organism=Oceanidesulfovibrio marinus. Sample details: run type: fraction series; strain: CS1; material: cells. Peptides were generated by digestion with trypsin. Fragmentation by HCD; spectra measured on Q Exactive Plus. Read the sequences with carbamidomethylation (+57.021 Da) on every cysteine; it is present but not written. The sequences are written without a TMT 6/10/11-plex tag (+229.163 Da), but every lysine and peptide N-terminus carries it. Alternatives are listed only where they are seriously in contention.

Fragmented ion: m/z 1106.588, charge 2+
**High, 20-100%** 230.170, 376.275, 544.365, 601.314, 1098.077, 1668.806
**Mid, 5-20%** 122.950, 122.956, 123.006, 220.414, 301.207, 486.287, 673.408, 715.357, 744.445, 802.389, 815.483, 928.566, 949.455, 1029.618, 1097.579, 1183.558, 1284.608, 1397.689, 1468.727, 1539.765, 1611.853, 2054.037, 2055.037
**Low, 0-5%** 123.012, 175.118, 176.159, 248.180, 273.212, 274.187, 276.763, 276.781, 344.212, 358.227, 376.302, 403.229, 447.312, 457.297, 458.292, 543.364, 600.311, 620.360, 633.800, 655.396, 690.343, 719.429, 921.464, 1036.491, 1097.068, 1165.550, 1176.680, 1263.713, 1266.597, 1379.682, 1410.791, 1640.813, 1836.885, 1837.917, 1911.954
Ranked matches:
  AGQDNSFSFTLAAEPAK (prob. 0.99)
Elemental formula: C93[13C]8H156N22[15N]2O31
Share of listed intensity explained: 85%
Bond coverage: 16 of 16
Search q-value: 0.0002
Precursor neutral mass: 2211.161 Da
Fragment matches:
- 376.275: y1
- 447.312: y2
- 544.365: y3
- 673.408: y4
- 744.445: y5
- 815.483: y6
- 928.566: y7
- 1029.618: y8
- 1176.680: y9
- 1263.713: y10
- 1410.791: y11
- 1611.853: y13
- 1911.954: y16
- 301.207: b1
- 358.227: b2
- 486.287: b3
- 601.314: b4
- 715.357: b5
- 802.389: b6
- 949.455: b7
- 1036.491: b8
- 1183.558: b9
- 1284.608: b10
- 1397.689: b11
- 1468.727: b12
- 1539.765: b13
- 1668.806: b14
- 1836.885: b16
- 655.396: y4-18
- 1837.917: y15-17
- 1165.550: b9-18
- 1266.597: b10-18
- 1379.682: b11-18
- 273.212: a1
- 458.292: a3
- 921.464: a7
- 1640.813: a14
- 1097.579: precursor-18^2
- 1098.077: precursor-17^2
- 230.170: tag ion